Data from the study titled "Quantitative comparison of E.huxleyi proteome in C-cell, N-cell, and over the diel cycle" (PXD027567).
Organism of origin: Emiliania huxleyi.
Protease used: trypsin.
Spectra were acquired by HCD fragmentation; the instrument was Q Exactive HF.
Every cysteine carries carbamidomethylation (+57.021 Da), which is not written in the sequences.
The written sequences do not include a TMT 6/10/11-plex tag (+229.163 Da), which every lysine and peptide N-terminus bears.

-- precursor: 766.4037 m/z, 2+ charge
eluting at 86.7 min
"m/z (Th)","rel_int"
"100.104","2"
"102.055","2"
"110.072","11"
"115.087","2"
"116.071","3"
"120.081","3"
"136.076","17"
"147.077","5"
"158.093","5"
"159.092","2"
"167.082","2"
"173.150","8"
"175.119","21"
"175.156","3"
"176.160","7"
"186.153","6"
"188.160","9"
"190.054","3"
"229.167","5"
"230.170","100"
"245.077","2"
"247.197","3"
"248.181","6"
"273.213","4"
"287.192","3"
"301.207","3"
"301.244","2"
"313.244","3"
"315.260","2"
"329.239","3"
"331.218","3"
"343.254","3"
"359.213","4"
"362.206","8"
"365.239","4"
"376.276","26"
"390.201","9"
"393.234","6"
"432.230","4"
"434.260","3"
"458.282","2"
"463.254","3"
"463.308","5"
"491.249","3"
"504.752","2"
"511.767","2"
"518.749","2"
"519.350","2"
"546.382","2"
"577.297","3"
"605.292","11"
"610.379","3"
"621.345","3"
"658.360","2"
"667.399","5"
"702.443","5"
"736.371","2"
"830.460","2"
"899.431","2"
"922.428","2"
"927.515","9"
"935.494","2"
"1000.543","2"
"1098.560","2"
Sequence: CTNPYGFSK, confident, 99%
Mods: only the fixed ones; Error: +1.4 ppm; Intensity explained: 53%; Cleavages seen: 8 of 8
Peaks accounted for: 376.28 -> y1; 463.31 -> y2; 610.38 -> y3; 667.40 -> y4; 830.46 -> y5; 927.52 -> y6; 390.20 -> b1; 491.25 -> b2; 605.29 -> b3; 922.43 -> b6; 362.21 -> a1; 463.25 -> a2; 577.30 -> a3; 120.08 -> imm. F; 136.08 -> imm. Y; 230.17 -> cleaved tag